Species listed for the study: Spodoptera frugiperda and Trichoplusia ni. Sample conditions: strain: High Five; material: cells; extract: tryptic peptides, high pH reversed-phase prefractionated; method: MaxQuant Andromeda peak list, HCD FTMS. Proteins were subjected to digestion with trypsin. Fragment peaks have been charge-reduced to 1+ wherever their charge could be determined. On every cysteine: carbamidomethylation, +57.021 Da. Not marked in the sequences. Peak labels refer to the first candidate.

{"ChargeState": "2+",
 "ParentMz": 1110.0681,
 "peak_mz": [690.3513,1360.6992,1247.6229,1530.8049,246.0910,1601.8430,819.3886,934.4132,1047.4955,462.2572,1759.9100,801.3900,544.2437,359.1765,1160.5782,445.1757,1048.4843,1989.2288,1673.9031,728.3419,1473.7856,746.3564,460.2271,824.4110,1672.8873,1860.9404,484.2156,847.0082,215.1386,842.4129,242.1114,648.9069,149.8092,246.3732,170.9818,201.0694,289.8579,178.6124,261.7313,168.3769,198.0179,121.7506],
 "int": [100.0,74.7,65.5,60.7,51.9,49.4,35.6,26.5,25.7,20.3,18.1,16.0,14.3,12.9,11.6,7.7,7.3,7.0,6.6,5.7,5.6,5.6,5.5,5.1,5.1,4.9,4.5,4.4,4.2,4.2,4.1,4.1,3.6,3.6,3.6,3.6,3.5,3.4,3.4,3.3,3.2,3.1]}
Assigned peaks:
462.2572	y4
690.3513	y6 +PM
819.3886	y7 +E
934.4132	y8 +D
1047.4955	y9 +L
1160.5782	y10 +L
1247.6229	y11 +S
1360.6992	y12 +I
1473.7856	y13 +I
1530.8049	y14 +G
1601.8430	y15 +A
1672.8873	y16 +A
1759.9100	y17 +S
1860.9404	y18 +T
246.0910	b2 +MN
359.1765	b3 +I
460.2271	b4 +T
746.3564	b8
801.3900	y7-H2O
728.3419	b8-H2O
842.4129	b9-NH3
215.1386	internal-IT
445.1757	internal-EPMS
544.2437	internal-PMSEV
1673.9031	y16 isotope
Best hit: MNITSAAGIISLLDEPMSEVK (near certain)
Modified residues: none
Molecular formula: C95H163N23O33S2
Calculated mass: 2218.1225 Da
Error: -0.4 ppm
Explained intensity: 90%
Bonds covered: 15 of 20
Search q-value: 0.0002
From protein: 26S proteasome non-ATPase regulatory subunit 1 (LOC118267453, A0A2H1W0Q6)
Observed mass: 2218.122 Da
Residues whose order the peaks leave open: M1-N2, P16-M17, S18-K21